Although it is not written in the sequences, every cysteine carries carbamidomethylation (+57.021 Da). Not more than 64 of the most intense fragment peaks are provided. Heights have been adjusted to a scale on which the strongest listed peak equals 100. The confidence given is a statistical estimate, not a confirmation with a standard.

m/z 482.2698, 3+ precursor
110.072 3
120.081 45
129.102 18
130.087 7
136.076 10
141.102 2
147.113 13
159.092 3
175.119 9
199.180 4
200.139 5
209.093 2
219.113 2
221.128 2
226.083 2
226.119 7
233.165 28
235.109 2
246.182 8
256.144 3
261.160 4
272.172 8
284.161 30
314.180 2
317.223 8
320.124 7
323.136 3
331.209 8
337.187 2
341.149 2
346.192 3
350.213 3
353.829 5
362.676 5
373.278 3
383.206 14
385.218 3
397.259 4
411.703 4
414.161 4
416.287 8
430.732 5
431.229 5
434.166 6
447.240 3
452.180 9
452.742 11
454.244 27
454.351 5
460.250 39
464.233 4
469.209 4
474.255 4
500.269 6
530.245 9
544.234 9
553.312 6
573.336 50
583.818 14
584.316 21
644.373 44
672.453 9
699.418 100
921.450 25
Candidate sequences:
1. FLQDNKPWVAVK: 99%
Formula: C69H105N17O17
Monoisotopic mass: 1443.7874 Da
Intensity explained: 44%
Backbone bonds with an ion: 5 of 11
From protein: methionine--tRNA ligase (PPAR00522_LOCUS8870, A0A7S0UYL9)
Protein positions: 502-513
Measured neutral mass: 1443.788 Da
Marked peaks:
y6 699.418
immonium F 120.081
a2 233.165
int. PWVA 454.244
y10-NH3²⁺ 584.316
y1-H2O 129.102
int. PWV 383.206
y10-H2O²⁺ 583.818
y1 147.113
y4 416.287
y2 246.182
y1-NH3 130.087
int. PWVAV 553.312
b2 261.160
immonium W 159.092
y6²⁺ 350.213

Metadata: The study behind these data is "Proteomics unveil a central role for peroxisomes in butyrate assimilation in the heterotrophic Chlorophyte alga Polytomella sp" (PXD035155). Sample from Polytomella sp. SAG 198.80. Recorded for this sample: strain: SAG 198.80; material: cells; medium: HBP medium with butyrate (1 gC/L); time: exponential growth phase. Proteins were proteolysed with trypsin. The instrument used was Q Exactive HF.